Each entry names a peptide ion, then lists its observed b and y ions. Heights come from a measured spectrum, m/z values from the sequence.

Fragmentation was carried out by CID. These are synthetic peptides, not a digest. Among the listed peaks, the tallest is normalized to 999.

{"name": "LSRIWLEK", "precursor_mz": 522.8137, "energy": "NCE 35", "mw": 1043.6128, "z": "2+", "mz_values": [276.155, 328.698, 357.224, 385.240, 389.239, 422.756, 449.761, 466.272, 470.309, 575.319, 656.388, 688.403, 769.472, 844.504, 898.515, 931.536], "intensity_values": [120, 10, 80, 30, 110, 20, 60, 70, 70, 70, 220, 80, 629, 20, 999, 20], "annotation": ["y2", "b5²⁺", "b3", "b6²⁺", "y3", "y6²⁺", "b7²⁺", "y7²⁺", "b4", "y4", "b5", "y5", "b6", "y6", "b7", "y7"]}

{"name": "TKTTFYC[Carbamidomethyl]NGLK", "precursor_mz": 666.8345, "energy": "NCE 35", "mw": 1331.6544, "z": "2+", "mz_values": [230.150, 317.218, 331.198, 371.692, 431.261, 432.245, 501.739, 508.729, 552.263, 579.314, 591.292, 593.782, 616.311, 742.377, 754.355, 901.424, 902.408, 1002.471, 1016.451, 1073.472, 1103.519, 1186.556], "intensity_values": [250, 20, 90, 20, 50, 40, 20, 20, 50, 140, 140, 30, 110, 60, 340, 250, 120, 509, 20, 20, 999, 80], "annotation": ["b2", "y3", "b3", "b6²⁺", "y4", "b4", "y8²⁺", "b8²⁺", "y9²⁺", "b5", "y5", "b10²⁺", "y10²⁺", "b6", "y6", "y7", "b7", "y8", "b8", "b9", "y9", "b10"]}

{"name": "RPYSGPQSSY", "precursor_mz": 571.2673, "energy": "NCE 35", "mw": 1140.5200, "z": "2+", "mz_values": [182.081, 254.161, 269.113, 329.669, 356.145, 393.698, 417.224, 437.214, 480.730, 484.204, 504.257, 561.278, 581.257, 638.278, 658.331, 725.310, 786.389, 873.421, 888.373, 960.453], "intensity_values": [268, 171, 353, 37, 207, 268, 207, 292, 597, 12, 146, 195, 61, 97, 24, 122, 999, 597, 110, 402], "annotation": ["y1", "b2", "y2", "b6²⁺", "y3", "b7²⁺", "b3", "b8²⁺", "b9²⁺", "y4", "b4", "b5", "y5", "y6", "b6", "y7", "b7", "b8", "y8", "b9"]}

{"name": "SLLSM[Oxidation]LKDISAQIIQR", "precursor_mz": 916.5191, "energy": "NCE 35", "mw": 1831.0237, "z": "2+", "mz_values": [416.262, 529.346, 657.404, 661.359, 716.403, 728.441, 759.919, 789.454, 815.473, 816.461, 873.003, 904.481, 928.557, 1017.565, 1043.584, 1104.597, 1171.679, 1284.763, 1416.777], "intensity_values": [154, 154, 230, 154, 154, 538, 384, 77, 768, 615, 154, 307, 461, 230, 999, 77, 538, 230, 77], "annotation": ["y3", "y4", "y5", "b6", "y12²⁺", "y6", "y13²⁺", "b7", "y7", "y14²⁺", "y15²⁺", "b8", "y8", "b9", "y9", "b10", "y10", "y11", "b13"]}

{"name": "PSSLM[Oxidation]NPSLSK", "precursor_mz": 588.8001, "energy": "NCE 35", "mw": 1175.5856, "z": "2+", "mz_values": [185.092, 234.145, 272.124, 347.229, 385.208, 396.700, 434.261, 453.242, 496.758, 531.314, 532.244, 540.274, 645.357, 646.286, 743.339, 792.392, 830.371, 905.476, 943.455, 992.508, 1030.487, 1079.540], "intensity_values": [109, 291, 109, 127, 127, 54, 73, 73, 73, 926, 345, 127, 836, 381, 36, 799, 91, 309, 309, 999, 164, 509], "annotation": ["b2", "y2", "b3", "y3", "b4", "y7²⁺", "y4", "y8²⁺", "y9²⁺", "y5", "b5", "y10²⁺", "y6", "b6", "b7", "y7", "b8", "y8", "b9", "y9", "b10", "y10"]}

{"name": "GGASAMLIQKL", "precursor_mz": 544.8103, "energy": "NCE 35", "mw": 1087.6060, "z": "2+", "mz_values": [186.087, 260.197, 273.119, 307.715, 344.156, 373.236, 388.255, 408.754, 452.270, 475.197, 479.263, 487.789, 501.340, 516.299, 588.281, 614.424, 701.365, 745.464, 816.501, 829.424, 903.533, 957.519], "intensity_values": [30, 190, 809, 20, 90, 30, 190, 10, 30, 200, 999, 140, 210, 280, 410, 220, 290, 110, 70, 450, 20, 220], "annotation": ["b3", "y2", "b4", "y5²⁺", "b5", "y6²⁺", "y3", "y7²⁺", "y8²⁺", "b6", "b10²⁺", "y9²⁺", "y4", "y10²⁺", "b7", "y5", "b8", "y6", "y7", "b9", "y8", "b10"]}

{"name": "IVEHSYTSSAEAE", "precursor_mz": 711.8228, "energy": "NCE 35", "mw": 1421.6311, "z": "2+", "mz_values": [219.098, 348.140, 419.177, 479.261, 506.209, 538.256, 566.293, 593.241, 602.778, 605.747, 638.296, 655.281, 694.289, 729.357, 830.404, 857.352, 917.436, 944.384, 1004.468, 1075.505, 1081.443, 1204.548, 1210.486, 1275.585], "intensity_values": [80, 40, 30, 20, 70, 40, 20, 180, 539, 10, 999, 20, 250, 80, 220, 10, 110, 10, 90, 180, 10, 490, 20, 110], "annotation": ["y2", "y3", "y4", "b4", "y5", "b10²⁺", "b5", "y6", "b11²⁺", "y11²⁺", "b12²⁺", "y12²⁺", "y7", "b6", "b7", "y8", "b8", "y9", "b9", "b10", "y10", "b11", "y11", "b12"]}

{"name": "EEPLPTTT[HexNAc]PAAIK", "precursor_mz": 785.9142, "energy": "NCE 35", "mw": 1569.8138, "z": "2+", "mz_values": [259.092, 260.197, 356.145, 452.753, 469.229, 499.324, 551.803, 566.282, 608.345, 656.872, 667.330, 721.393, 768.377, 1005.546, 1102.599, 1240.594, 1312.736], "intensity_values": [40, 20, 40, 30, 220, 110, 140, 20, 10, 999, 30, 10, 100, 10, 679, 10, 40], "annotation": ["b2", "y2", "b3", "y7²⁺", "b4", "y5", "y9²⁺", "b5", "y10²⁺", "y11²⁺", "b6", "y12²⁺", "b7", "y8", "y9", "b10", "y11"]}

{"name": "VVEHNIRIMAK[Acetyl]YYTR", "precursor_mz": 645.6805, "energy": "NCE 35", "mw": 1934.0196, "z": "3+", "mz_values": [199.144, 424.741, 439.230, 465.246, 481.283, 546.803, 579.289, 582.321, 602.293, 622.334, 667.374, 678.876, 692.373, 735.898, 748.906, 772.399, 804.427, 830.437, 843.436, 868.949, 880.961, 918.483, 974.476, 1087.560, 1092.598], "intensity_values": [20, 30, 30, 20, 40, 50, 210, 30, 60, 70, 30, 100, 10, 300, 20, 40, 370, 20, 60, 999, 10, 70, 20, 10, 10], "annotation": ["b2", "b7²⁺", "y3", "b4", "b8²⁺", "b9²⁺", "b5", "b10²⁺", "y4", "y9²⁺", "b11²⁺", "y10²⁺", "b6", "y11²⁺", "b12²⁺", "y5", "y12²⁺", "b13²⁺", "y6", "y13²⁺", "b14²⁺", "y14²⁺", "y7", "y8", "b9"]}

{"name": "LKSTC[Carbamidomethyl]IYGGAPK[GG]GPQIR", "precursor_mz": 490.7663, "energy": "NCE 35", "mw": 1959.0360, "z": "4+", "mz_values": [242.186, 257.161, 285.672, 295.652, 329.218, 352.194, 365.540, 406.741, 416.262, 419.895, 433.726, 455.267, 457.589, 462.236, 464.243, 510.933, 513.314, 515.601, 519.296, 526.266, 547.807, 570.336, 573.626, 590.297, 616.325, 629.339, 685.881, 703.381, 724.372, 866.444, 909.526], "intensity_values": [20, 20, 10, 20, 30, 100, 70, 20, 40, 719, 130, 310, 60, 90, 40, 20, 40, 10, 180, 30, 759, 60, 70, 110, 30, 999, 40, 190, 20, 20, 10], "annotation": ["b2", "y4²⁺", "y5²⁺", "b5²⁺", "b3", "b6²⁺", "y10³⁺", "y6²⁺", "y3", "y11³⁺", "b7²⁺", "y7²⁺", "y12³⁺", "b8²⁺", "b12³⁺", "y13³⁺", "y4", "b14³⁺", "y9²⁺", "b10²⁺", "y10²⁺", "y5", "y15³⁺", "b5", "y16³⁺", "y11²⁺", "y12²⁺", "b6", "b13²⁺", "b7", "y7"]}

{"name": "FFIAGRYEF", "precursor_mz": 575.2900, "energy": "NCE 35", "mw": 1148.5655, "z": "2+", "mz_values": [166.086, 295.144, 408.228, 428.229, 458.192, 479.265, 492.751, 501.756, 536.287, 614.293, 671.315, 692.388, 742.352, 855.436, 984.494, 1002.504], "intensity_values": [30, 719, 310, 170, 20, 230, 290, 40, 20, 30, 629, 50, 879, 999, 210, 30], "annotation": ["y1", "b2", "b3", "b7²⁺", "y3", "b4", "b8²⁺", "y8²⁺", "b5", "y4", "y5", "b6", "y6", "y7", "b8", "y8"]}

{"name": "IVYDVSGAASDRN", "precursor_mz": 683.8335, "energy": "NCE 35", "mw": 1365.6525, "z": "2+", "mz_values": [213.160, 289.162, 376.223, 404.189, 491.221, 562.258, 577.757, 590.318, 617.807, 627.291, 633.295, 690.317, 734.372, 777.349, 805.409, 876.417, 963.478, 991.444, 1078.505, 1154.507, 1234.606], "intensity_values": [60, 50, 40, 110, 549, 559, 390, 310, 360, 30, 160, 410, 60, 999, 250, 460, 70, 210, 40, 430, 50], "annotation": ["b2", "y2", "b3", "y3", "y4", "y5", "y11²⁺", "b5", "b12²⁺", "y12²⁺", "y6", "y7", "b7", "y8", "b8", "y9", "b10", "y10", "b11", "y11", "b12"]}